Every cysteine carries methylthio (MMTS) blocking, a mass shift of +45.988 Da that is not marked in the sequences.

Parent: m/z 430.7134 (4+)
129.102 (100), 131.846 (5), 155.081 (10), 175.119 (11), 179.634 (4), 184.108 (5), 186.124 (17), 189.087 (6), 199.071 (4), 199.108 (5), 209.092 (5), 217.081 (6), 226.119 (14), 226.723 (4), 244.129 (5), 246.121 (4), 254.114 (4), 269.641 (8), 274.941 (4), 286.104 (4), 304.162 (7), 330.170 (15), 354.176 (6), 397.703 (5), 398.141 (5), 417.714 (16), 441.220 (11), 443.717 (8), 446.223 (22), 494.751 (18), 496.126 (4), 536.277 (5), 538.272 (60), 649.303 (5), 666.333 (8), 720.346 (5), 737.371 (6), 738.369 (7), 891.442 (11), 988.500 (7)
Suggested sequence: DKDTSGKPGPAQPHER
How sure: 98%
Mods: none
Elemental formula: C71H114N24O26
Calculated monoisotopic mass: 1718.8336 Da
Error: -5.3 ppm
Bonds covered: 10 of 15
Measured neutral mass: 1718.824 Da
Order not fixed by the main ion series: D1-K2, D3-K7
Fragment assignments:
m/z 155.081: int(PG)
m/z 175.119: y1
m/z 186.124: int(GK)
m/z 189.087: int(TS)
m/z 199.071: int(DT-H2O)
m/z 217.081: int(DT)
m/z 226.119: b2-H2O
m/z 244.129: b2
m/z 269.641: y4++
m/z 304.162: y2
m/z 330.170: y9+++
m/z 354.176: int(GPAQ)
m/z 417.714: y7++
m/z 441.220: y3
m/z 443.717: b9++
m/z 446.223: y8++
m/z 494.751: y9++
m/z 538.272: y4
m/z 649.303: y5-NH3
m/z 666.333: y5
m/z 720.346: y6-NH3
m/z 737.371: y6
m/z 891.442: y8
m/z 988.500: y9

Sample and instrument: This one is from Marchantia polymorpha. Digestion enzyme: trypsin. Measured on Orbitrap Exploris 480 (HCD).